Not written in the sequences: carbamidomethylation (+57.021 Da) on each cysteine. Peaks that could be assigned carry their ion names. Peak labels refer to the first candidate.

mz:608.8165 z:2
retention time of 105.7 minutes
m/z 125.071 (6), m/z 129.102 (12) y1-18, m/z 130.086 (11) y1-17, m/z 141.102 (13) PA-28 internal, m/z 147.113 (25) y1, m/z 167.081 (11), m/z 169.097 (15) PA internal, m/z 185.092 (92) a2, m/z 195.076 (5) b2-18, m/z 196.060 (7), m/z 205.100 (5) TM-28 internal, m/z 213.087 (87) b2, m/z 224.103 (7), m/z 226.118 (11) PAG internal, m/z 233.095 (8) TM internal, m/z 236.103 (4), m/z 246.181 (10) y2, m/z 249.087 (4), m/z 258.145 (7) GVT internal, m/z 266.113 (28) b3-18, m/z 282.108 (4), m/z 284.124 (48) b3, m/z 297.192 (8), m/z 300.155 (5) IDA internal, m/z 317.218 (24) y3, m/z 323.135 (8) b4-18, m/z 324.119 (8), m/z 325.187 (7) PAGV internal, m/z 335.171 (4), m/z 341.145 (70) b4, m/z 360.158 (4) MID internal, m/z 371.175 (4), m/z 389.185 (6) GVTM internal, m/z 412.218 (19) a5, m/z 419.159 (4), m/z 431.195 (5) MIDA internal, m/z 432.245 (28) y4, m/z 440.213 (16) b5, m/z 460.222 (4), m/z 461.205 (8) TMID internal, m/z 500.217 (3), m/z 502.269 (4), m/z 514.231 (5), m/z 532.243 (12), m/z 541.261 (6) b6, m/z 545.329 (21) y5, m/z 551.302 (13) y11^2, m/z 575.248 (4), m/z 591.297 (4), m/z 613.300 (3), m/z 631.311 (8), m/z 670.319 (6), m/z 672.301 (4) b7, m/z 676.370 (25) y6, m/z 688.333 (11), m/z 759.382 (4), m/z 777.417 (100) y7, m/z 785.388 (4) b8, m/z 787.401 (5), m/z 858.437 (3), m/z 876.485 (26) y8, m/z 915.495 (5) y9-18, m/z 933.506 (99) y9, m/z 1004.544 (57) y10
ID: DPAGVTMIDAVK
Assignment confidence: firm, 99%
Lower-ranked matches: none found
Molecular formula: C52H89N13O18S
Monoisotopic mass: 1215.6169 Da
Explained intensity: 86%
Bond coverage: 11 of 11
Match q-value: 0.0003
Peptide ends: one end was not made by the enzyme
Residues the ladder does not order: none

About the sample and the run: The peptides come from proteins digested with trypsin. MS instrument: Orbitrap Exploris 480 | fragmentation: HCD.